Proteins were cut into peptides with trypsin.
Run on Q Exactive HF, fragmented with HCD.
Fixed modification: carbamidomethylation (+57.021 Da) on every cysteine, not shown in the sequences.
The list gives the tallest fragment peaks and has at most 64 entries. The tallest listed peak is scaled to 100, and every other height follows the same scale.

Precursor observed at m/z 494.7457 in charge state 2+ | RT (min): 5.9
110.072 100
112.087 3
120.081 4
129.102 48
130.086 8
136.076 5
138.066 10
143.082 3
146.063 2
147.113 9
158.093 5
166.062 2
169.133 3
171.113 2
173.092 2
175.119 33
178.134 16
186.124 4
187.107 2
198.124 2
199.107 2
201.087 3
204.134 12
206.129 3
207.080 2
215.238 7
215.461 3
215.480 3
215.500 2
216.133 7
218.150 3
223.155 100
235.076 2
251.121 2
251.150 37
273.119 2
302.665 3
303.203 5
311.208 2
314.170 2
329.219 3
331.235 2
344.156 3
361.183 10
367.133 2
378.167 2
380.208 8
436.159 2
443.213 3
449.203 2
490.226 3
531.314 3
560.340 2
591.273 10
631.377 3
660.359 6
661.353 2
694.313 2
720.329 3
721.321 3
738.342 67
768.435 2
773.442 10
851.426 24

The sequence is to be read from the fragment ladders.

The precursor m/z of 494.7457 at charge 2+ translates to a neutral mass of 987.477 Da.

Take water plus a proton (19.018) as the start and read the y series from the C-terminus:
y1 175.119: +156.101 = R
y 361.183: +186.064 = possibly W, or A + D, or E + G (order not shown)
y 490.226: +129.043 = E
y 591.273: +101.047 = T
y 738.342: +147.069 = F
y 851.426: +113.084 = L/I
Taking the last y ion from MH+ leaves 137.06 = H

Result: HLFTE[gap 186.064]R, incomplete where a mass is shown. L stands for leucine or isoleucine, which have the same mass.

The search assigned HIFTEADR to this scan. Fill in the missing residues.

Gap 186.064 -> AD (186.064)
Its calculated mass is 987.477 Da, and the precursor gives 987.477.

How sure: very strong
Ions assigned: 175.119 (y1), 361.183 (y3), 490.226 (y4), 591.273 (y5), 738.342 (y6), 851.426 (y7), 251.150 (b2), 158.093 (y1-NH3), 273.119 (y2-NH3), 344.156 (y3-NH3), 720.329 (y6-H2O), 721.321 (y6-NH3), 380.208 (b3-H2O), 223.155 (a2), 173.092 (internal-EA-CO), 201.087 (internal-EA), 378.167 (internal-FTE), 449.203 (internal-FTEA), 110.072 (Imm-H), 112.087 (Imm-R-NH3), 120.081 (Imm-F)
Apparently also in the isolation window: SKIEAELAK [z=2] - 147.113 (y1), 216.133 (b2), 218.150 (y2), 329.219 (b3), 331.235 (y3), 531.314 (y5), 660.359 (y6), 773.442 (y7)